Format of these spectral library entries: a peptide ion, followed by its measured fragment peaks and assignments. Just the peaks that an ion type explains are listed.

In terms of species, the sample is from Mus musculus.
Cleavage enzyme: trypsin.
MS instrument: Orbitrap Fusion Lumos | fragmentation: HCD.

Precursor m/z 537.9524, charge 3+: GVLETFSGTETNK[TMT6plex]
120.0808 28 imm. F
157.0972 17 b2
203.1027 7 internal ET-CO
207.1129 6 internal FS-CO
213.0871 17 internal ET-H2O
215.1391 19 internal LE-CO
221.1285 29 internal TF-CO
228.0979 9 internal SGT-H2O
230.1702 56 intact tag
231.0975 11 internal ET
235.1077 6 internal FS
243.1339 28 internal LE
246.1084 4 internal SGT
249.1234 10 internal TF
270.1813 11 b3
326.1713 12 internal LET-H2O
344.1819 9 internal LET
376.2760 79 y1
402.2272 5 y5-H2O^2
430.7378 4 y6-H2O^2
473.2924 21 y2-NH3
490.3190 100 y2
573.3560 6 y3-H2O
574.3397 7 y3-NH3
591.3667 94 y3
702.3983 23 y4-H2O
703.3848 5 y4-NH3
720.4092 27 y4
803.4462 7 y5-H2O
821.4565 7 y5
860.4675 17 y6-H2O
861.4575 4 y6-NH3
878.4779 18 y6
947.4990 21 y7-H2O
965.5096 19 y7
1094.5668 4 y8-H2O
Confidence: secure

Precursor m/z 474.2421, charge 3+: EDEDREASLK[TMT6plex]
217.0821 5 a2
227.0663 10 b2-H2O
230.1702 18 intact tag
245.0767 3 b2
286.1512 3 internal RE
356.1094 3 b3-H2O
359.2495 3 y1-NH3
376.2761 100 y1
383.1677 3 internal EDR-H2O
401.1784 5 internal EDR
466.7904 6 y6^2
489.3603 32 y2
515.2986 2 y7-H2O^2
524.3038 8 y7^2
530.2208 2 internal EDRE
558.3815 3 y3-H2O
576.3924 27 y3
579.8201 4 y8-H2O^2
588.8253 13 y8^2
627.2372 21 b5-H2O
646.3386 11 y9^2
647.4290 7 y4
756.2796 26 b6-H2O
774.2896 2 b6
827.3166 12 b7-H2O
914.3486 12 b8-H2O
932.3596 2 b8
Confidence: secure